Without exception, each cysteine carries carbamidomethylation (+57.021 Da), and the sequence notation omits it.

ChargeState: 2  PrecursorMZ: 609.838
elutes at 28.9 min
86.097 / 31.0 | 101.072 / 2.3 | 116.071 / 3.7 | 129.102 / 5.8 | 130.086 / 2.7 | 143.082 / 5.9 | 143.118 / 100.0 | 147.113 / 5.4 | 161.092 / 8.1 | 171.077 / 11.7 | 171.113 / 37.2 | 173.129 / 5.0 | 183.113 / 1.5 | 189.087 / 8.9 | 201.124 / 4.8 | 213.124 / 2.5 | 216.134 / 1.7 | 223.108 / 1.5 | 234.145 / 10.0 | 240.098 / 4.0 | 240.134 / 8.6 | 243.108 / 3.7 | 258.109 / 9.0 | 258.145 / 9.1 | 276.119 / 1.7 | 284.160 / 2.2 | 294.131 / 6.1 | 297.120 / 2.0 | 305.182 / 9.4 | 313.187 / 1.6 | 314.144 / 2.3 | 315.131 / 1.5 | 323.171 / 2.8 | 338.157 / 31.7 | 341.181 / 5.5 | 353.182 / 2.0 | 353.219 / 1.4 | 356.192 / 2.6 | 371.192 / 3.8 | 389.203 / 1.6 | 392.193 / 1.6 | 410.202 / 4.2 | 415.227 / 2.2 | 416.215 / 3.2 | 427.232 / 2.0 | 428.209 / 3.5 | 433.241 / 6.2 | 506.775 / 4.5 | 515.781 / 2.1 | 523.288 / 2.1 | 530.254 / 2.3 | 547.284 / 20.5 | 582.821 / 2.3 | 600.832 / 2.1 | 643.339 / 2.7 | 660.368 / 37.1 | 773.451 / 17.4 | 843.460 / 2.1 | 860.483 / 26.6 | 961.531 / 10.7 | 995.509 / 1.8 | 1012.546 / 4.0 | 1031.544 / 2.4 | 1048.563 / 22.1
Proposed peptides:
#1 GISTSILNQASK - 99%
Bond coverage: 10 of 11
Protein: Peptidase, M48 (Ste24 endopeptidase) family (MXAN_5933, Q1CZV3)
Species: Myxococcus xanthus
Observed mass: 1217.661 Da
Explained peaks: 86.097 (immonium L/I), 101.072 (immonium Q), 129.102 (y1-H2O), 130.086 (y1-NH3), 143.118 (a2), 147.113 (y1), 161.092 (int. ST-CO), 171.077 (int. ST-H2O), 171.113 (b2), 173.129 (int. IS-CO), 183.113 (int. IS-H2O), 189.087 (int. ST), 201.124 (int. IS), 216.134 (y2-H2O), 234.145 (y2), 240.134 (b3-H2O), 243.108 (int. NQ), 258.109 (int. STS-H2O), 258.145 (b3), 276.119 (int. STS), 305.182 (y3), 314.144 (int. NQA), 341.181 (b4-H2O), 356.192 (int. LNQ), 389.203 (int. ISTS), 415.227 (y4-H2O), 416.215 (y4-NH3), 427.232 (int. LNQA), 428.209 (b5-H2O), 433.241 (y4), 515.781 (y10-H2O++), 530.254 (y5-NH3), 547.284 (y5), 600.832 (precursor-H2O++), 643.339 (y6-NH3), 660.368 (y6), 773.451 (y7), 843.460 (y8-NH3), 860.483 (y8), 961.531 (y9), 1031.544 (y10-NH3), 1048.563 (y10)

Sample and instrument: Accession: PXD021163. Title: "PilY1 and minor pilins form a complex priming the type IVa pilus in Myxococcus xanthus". Material from Myxococcus xanthus DK 1622 was analysed. The study asks how PilY1 and four minor pilins contribute to type IVa pilus extension in Myxococcus xanthus. Label-free proteomics was used on whole-cell extracts of cells grown on CTT agar and on pull-downs of tagged PilY1.3 or PilW3 against tagged GFP controls, to find interaction partners within the pilus machine. Experimental condition: strain: DK1622 derivative. The peptides result from digestion with trypsin. The data come from Q Exactive.